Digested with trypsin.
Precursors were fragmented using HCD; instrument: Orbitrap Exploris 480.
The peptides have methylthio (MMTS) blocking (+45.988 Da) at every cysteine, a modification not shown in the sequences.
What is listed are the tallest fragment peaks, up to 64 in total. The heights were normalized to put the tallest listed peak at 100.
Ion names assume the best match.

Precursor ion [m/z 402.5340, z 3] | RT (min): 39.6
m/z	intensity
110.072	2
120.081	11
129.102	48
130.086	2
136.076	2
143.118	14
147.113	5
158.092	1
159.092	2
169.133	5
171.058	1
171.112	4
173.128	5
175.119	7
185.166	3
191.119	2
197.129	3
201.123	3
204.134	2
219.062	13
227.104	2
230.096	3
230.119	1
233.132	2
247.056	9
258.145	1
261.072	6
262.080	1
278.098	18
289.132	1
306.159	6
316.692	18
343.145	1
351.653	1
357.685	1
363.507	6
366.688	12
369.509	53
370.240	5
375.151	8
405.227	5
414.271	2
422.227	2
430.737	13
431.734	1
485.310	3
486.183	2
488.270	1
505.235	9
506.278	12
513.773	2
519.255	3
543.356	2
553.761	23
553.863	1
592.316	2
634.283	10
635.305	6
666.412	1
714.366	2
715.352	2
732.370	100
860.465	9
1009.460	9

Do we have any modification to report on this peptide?
None to report.

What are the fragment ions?
175.119 y1+ +R
306.159 y2+ +M
405.227 y3+ +V
506.278 y4+ +T
732.370 y6+ +PE
366.688 y6++
860.465 y7+ +K
430.737 y7++
1009.460 y8+ +C
505.235 y8++
553.761 y9++ +P
369.509 y9+++
197.129 b2+ +VP
158.092 y1-NH3+
289.132 y2-NH3+
714.366 y6-H2O+
357.685 y6-H2O++
422.227 y7-NH3++
169.133 a2+
173.128 int(TV-CO)
201.123 int(TV)
219.062 int(PC-CO)
227.104 int(PE)
247.056 int(PC)
278.098 int(CK)
375.151 int(PCK)

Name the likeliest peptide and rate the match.
VPCKPETVMR (99%)